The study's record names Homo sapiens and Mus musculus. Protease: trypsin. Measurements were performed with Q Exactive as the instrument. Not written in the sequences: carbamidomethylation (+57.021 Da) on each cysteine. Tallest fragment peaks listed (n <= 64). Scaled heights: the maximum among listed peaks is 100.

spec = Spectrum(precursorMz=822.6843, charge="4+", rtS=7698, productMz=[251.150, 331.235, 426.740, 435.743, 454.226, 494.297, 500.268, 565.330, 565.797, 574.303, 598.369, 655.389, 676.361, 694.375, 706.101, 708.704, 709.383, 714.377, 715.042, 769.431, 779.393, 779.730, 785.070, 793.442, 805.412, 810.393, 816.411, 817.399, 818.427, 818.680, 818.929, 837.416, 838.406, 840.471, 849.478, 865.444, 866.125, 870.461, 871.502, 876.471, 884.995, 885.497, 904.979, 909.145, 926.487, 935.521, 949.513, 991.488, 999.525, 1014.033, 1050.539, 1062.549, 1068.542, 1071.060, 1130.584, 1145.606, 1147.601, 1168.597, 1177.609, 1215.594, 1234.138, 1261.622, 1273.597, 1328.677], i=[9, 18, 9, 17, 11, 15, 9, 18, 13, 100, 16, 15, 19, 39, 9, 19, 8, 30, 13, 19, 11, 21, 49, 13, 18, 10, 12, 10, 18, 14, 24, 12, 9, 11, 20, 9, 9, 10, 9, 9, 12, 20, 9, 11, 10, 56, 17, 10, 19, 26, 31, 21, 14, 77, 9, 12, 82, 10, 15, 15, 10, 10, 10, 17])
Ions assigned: y_10(2+) (574.303), y_10 (1147.601), b_19(2+) (1071.060), y_8 (935.521), b_21(3+) (785.070), y_6 (694.375), y_9 (1050.539), b_19(3+) (714.377), b_18(2+) (1014.033), precursor-17(4+)+2i (818.929), b_19-17(2+) (1062.549), b_16(2+)+i (885.497), b_15(2+) (849.478), b_18(3+) (676.361), b_7 (769.431), b_9 (999.525), y_5 (565.330), y_3 (331.235), precursor-17(4+) (818.427), y_7-17 (805.412), b_12 (1328.677), b_8(2+) (435.743), b_17(2+) (949.513), b_5 (598.369), y_4 (494.297), b_6 (655.389), b_11 (1215.594), b_10-18 (1068.542), precursor-17(4+)+i (818.680), y_10-17(2+) (565.797), b_16(2+) (884.995), PDLQ internal (454.226), b_15-18(2+) (840.471), b_21-17(2+) (1168.597), y_11 (1261.622), b_9(2+) (500.268), b_23(3+) (865.444), b_8-18(2+) (426.740), y_10-17 (1130.584)
Proposed sequence: IRSQIGNTESELKKLAEENPDLQEAYIAK
How sure: 99%
Formula: C142H235N39O50; Monoisotopic mass: 3286.7045 Da; Explained intensity: 77%; Backbone bonds with an ion: 18 of 28; Precursor neutral mass: 3286.708 Da; Residues the ladder does not order: I1-I5, S10-E11, K13-L15, L22-Q23, I27-K29